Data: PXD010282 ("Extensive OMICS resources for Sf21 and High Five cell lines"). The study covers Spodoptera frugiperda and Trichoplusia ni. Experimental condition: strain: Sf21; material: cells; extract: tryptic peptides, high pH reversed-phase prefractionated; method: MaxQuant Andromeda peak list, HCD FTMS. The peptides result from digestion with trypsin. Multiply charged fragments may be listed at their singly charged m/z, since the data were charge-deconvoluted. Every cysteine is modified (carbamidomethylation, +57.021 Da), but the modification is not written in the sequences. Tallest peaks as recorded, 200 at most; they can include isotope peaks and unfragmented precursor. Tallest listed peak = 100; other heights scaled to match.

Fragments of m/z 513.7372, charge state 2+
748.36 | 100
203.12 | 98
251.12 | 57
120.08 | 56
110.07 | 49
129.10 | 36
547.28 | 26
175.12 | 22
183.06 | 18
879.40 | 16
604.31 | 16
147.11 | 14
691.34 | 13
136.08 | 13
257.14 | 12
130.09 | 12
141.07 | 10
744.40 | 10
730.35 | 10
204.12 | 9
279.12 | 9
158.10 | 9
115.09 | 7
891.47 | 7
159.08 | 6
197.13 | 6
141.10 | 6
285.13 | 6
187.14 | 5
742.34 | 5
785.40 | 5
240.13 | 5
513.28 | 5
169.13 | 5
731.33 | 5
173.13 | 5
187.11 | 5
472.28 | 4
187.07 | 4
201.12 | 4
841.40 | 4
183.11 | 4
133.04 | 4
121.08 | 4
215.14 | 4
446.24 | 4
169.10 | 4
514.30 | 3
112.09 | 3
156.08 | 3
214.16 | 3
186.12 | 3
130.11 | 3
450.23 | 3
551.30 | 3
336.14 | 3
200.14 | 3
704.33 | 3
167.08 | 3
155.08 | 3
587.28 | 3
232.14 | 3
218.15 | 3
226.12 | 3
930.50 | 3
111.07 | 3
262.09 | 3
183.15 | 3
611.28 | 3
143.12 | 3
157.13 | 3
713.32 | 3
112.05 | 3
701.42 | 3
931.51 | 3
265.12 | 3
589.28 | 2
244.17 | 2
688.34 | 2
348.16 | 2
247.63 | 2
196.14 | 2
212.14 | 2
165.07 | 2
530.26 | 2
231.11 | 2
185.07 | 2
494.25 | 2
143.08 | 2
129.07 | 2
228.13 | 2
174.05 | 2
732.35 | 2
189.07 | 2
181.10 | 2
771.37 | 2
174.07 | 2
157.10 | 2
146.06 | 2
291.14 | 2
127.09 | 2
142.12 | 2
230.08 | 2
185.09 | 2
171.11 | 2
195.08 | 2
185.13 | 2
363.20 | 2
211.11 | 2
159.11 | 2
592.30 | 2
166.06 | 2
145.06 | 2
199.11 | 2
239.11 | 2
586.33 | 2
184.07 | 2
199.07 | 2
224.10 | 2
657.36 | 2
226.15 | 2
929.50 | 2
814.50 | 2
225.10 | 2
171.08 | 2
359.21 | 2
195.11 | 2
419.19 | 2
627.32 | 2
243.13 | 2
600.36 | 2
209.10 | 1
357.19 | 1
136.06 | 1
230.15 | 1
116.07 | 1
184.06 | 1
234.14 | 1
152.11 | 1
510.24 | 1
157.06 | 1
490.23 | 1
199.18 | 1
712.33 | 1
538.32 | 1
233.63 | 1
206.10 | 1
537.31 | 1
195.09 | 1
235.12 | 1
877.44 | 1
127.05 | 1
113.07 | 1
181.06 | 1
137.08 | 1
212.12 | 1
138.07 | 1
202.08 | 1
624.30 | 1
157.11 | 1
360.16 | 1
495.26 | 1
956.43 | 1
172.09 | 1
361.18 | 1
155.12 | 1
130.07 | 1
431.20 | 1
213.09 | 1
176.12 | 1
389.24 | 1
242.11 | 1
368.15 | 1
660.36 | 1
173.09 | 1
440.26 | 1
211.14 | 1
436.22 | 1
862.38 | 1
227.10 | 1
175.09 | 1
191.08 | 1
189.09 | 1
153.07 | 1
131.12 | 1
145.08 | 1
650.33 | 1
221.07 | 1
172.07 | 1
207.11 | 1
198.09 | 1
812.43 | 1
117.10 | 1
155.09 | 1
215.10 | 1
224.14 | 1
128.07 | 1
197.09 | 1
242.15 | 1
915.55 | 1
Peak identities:
imm R-NH3	112.09
imm F	120.08
imm F+i	121.08
y1-H2O	157.11
y1	175.12
y1+i	176.12
int GSG-H2O	184.07
int GSG	202.08
int SGP-H2O	224.10
int SGP	242.11
a2	251.12
b2	279.12
b3	336.14
y3	363.20
y9-H2O^2	431.20
y4	450.23
y5-NH3	530.26
y5	547.28
y6-NH3	587.28
y6	604.31
y7	691.34
y8-H2O	730.35
y8-NH3	731.33
y8	748.36
y9	879.40
Possible sequences:
* FMGSGPSTSR	very high
Mods: none
Elemental formula: C42H67N13O15S
Theoretical neutral mass: 1025.4600 Da
Precursor error: -0.2 ppm
Neutral mass: 1025.460 Da
Order not shown by the fragments: T8-S9